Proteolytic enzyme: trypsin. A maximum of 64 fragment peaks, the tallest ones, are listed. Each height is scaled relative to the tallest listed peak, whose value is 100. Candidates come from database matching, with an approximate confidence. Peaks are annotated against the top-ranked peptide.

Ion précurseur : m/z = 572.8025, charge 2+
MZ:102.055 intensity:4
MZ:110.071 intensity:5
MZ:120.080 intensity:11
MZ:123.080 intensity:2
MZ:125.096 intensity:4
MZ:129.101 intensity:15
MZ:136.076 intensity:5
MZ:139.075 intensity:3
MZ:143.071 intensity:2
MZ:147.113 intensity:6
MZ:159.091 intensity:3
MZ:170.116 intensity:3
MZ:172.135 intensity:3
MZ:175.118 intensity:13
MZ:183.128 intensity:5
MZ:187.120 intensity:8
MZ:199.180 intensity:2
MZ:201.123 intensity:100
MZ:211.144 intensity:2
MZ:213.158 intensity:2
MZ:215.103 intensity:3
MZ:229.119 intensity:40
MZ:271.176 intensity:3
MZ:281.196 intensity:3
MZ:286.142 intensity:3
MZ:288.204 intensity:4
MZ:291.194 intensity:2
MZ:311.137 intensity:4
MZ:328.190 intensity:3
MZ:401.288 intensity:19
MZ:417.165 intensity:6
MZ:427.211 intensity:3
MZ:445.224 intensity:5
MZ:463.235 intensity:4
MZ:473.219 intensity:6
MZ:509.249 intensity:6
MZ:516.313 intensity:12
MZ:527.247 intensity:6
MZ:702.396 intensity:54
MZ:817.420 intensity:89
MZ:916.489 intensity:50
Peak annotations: {"159.091": "imm W", "175.118": "y1+", "201.123": "a2+", "213.158": "internal LV", "215.103": "internal VD", "229.119": "b2+", "271.176": "y2-NH3+", "288.204": "y2+", "328.190": "b3+", "401.288": "y3+", "516.313": "y4+", "702.396": "y5+", "817.420": "y6+", "916.489": "y7+"}
Shortlist:
* DLVDWDLLR (99%)
Formula: C52H81N13O16
Calculated monoisotopic mass: 1143.5924 Da
Explained intensity: 76%
Bond coverage: 7 of 8
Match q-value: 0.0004
Observed mass: 1143.590 Da